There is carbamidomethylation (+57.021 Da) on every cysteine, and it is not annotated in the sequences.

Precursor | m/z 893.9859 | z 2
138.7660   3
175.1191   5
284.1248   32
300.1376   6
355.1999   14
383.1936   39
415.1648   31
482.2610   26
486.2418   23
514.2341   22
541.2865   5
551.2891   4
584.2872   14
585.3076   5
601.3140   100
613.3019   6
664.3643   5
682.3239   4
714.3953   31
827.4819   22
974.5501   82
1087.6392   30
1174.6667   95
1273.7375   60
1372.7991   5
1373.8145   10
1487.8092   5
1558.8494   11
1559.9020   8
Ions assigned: {"601.3140": "y5", "1174.6667": "y10", "974.5501": "y8", "1273.7375": "y11", "383.1936": "int(PADV)", "284.1248": "int(PAD)", "714.3953": "y6", "415.1648": "b4", "1087.6392": "y9", "482.2610": "int(PADVV)", "486.2418": "a5", "514.2341": "b5", "827.4819": "y7", "584.2872": "y5-17", "613.3019": "b6", "300.1376": "b3", "1372.7991": "y12", "175.1191": "y1", "585.3076": "a6", "682.3239": "b7-18"}
Best candidate: MPADVVSIFILPPTMR
Conf.: 0.99
Modifications: none; Monoisotopic mass: 1785.9521 Da; Error: +2.9 ppm; Explained intensity: 91%; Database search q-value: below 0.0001; Source protein: Guanylate kinase (gmk, Q57EQ3); Residues: 124-139; Protein's organism: Brucella abortus; Precursor neutral mass: 1785.957 Da; Order not fixed by the main ion series: M1-A3, P12-M15

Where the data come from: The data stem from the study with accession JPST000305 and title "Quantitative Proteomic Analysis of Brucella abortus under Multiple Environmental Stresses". Sample from Brucella abortus. Conditions of this sample: strain: 104-M; material: cells. The proteins were cleaved with trypsin. The instrument in this experiment was Q Exactive.